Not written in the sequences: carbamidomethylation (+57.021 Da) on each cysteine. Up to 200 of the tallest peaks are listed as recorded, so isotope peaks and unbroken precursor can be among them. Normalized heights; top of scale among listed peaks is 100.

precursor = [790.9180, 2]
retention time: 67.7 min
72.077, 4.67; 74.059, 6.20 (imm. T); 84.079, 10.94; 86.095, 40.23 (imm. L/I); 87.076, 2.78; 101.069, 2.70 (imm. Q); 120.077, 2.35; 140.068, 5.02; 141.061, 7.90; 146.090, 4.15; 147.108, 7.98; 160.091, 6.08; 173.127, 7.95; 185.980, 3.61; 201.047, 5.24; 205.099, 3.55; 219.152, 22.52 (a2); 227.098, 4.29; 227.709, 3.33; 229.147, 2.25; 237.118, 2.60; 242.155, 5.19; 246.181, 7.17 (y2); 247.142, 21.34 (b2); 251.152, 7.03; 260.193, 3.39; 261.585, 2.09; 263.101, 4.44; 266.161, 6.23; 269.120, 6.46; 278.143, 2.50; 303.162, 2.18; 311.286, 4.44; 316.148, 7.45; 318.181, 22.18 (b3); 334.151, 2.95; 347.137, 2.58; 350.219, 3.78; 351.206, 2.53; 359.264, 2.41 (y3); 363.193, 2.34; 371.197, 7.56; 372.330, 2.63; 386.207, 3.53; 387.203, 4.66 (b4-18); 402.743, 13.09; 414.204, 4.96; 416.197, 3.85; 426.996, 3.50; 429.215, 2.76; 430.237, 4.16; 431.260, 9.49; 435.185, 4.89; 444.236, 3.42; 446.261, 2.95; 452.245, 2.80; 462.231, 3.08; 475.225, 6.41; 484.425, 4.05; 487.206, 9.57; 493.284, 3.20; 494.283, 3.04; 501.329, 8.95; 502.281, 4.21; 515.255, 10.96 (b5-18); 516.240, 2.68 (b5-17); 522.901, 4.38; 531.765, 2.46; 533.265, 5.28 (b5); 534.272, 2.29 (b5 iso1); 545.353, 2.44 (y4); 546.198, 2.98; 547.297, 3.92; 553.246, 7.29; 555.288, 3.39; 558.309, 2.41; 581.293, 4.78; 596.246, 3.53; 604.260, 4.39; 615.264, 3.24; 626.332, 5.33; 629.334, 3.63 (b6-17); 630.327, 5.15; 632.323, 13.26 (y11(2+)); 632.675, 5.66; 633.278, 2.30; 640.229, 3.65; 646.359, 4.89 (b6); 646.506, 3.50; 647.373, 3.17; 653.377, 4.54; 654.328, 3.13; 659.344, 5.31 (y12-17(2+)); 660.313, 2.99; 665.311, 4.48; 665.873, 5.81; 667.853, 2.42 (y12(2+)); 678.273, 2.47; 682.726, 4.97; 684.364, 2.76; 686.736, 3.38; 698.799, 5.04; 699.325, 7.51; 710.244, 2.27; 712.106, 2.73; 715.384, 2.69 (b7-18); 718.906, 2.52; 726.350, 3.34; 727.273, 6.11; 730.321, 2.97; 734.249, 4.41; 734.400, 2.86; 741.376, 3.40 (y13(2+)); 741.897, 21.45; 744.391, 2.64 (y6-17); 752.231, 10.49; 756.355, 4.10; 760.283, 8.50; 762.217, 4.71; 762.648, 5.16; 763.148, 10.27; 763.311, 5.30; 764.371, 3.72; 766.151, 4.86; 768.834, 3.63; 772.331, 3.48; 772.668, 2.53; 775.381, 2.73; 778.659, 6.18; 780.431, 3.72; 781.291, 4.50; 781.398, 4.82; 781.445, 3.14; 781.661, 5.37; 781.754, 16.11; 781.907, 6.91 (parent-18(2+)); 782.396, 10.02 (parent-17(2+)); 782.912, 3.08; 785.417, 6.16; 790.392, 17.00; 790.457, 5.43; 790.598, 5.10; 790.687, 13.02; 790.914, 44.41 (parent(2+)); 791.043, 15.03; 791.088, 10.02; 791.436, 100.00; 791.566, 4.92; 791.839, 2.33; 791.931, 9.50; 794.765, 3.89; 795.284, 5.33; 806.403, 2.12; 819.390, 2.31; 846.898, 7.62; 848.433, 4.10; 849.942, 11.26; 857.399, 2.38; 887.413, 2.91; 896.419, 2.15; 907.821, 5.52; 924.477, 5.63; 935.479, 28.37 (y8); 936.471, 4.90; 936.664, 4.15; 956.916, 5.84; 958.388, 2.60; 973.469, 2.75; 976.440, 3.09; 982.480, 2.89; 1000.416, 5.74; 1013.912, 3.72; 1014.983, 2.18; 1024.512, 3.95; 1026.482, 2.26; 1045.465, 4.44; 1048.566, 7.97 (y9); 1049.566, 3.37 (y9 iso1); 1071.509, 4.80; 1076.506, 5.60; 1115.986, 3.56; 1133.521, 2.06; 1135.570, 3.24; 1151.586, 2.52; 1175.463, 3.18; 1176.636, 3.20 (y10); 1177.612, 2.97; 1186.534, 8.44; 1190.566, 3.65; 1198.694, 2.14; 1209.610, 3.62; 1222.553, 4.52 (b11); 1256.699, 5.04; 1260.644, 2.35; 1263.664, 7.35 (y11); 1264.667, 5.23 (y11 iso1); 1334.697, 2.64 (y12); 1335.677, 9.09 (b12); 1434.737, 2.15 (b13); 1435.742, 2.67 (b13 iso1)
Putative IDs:
1. VFASQISSDTWLVK: probable
Mods: none
Chemical formula: C73H113N17O22
Calculated mass: 1579.8246 Da
Precursor mass error: -2.0 ppm
Cleavages seen: 10 of 13
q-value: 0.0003
Order not fixed by the main ion series: S7-T10

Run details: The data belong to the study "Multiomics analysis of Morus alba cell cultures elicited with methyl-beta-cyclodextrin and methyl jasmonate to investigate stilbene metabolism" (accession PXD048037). Derived from Morus alba. Recorded for this sample: material: suspension culture cells; extract: total protein, phenol extraction, tryptic digest. Cleavage enzyme: trypsin. For these measurements the instrument was 6550 iFunnel Q-TOF LC/MS and fragmentation was done by CID.